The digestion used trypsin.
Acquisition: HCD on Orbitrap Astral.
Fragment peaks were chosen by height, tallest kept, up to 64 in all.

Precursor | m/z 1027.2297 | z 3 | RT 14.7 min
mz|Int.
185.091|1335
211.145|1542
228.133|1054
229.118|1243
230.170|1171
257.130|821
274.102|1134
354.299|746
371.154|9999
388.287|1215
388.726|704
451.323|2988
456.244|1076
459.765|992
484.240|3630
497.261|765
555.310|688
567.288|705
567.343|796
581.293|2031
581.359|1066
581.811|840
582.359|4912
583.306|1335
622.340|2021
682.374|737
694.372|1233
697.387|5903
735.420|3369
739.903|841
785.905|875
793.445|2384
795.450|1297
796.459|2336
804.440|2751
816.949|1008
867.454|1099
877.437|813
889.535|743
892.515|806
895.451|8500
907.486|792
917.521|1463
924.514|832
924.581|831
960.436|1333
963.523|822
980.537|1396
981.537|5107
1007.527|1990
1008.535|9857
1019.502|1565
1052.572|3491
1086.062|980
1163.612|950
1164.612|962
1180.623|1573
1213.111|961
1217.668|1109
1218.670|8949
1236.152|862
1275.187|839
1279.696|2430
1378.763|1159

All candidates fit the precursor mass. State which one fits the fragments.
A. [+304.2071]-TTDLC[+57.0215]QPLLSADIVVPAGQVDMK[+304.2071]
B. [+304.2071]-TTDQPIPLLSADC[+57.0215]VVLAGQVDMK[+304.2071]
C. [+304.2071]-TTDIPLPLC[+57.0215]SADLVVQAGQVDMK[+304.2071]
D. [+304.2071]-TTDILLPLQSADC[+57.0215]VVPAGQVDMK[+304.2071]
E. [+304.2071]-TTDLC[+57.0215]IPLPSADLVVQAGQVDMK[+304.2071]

E, [+304.2071]-TTDLC[+57.0215]IPLPSADLVVQAGQVDMK[+304.2071].

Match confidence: firm
Peak annotations:
185.091: int. PS
211.145: int. IP
228.133: int. VQ
229.118: int. DL
274.102: int. SAD
371.154: int. PSAD
451.323: y1
484.240: int. PSADL
581.293: int. PLPSAD
581.811: y8-18^2
582.359: y2
583.306: int. PSADLV
622.340: b3
697.387: y3
735.420: b4
796.459: y4
867.454: a5
877.437: b5-18
895.451: b5
907.486: y5-17
924.514: y5
963.523: y6-18
980.537: a6
981.537: y6
1008.535: b6
1052.572: y7
1163.612: y8-17
1164.612: y19-17^2
1180.623: y8
1218.670: b8
1279.696: y9
1378.763: y10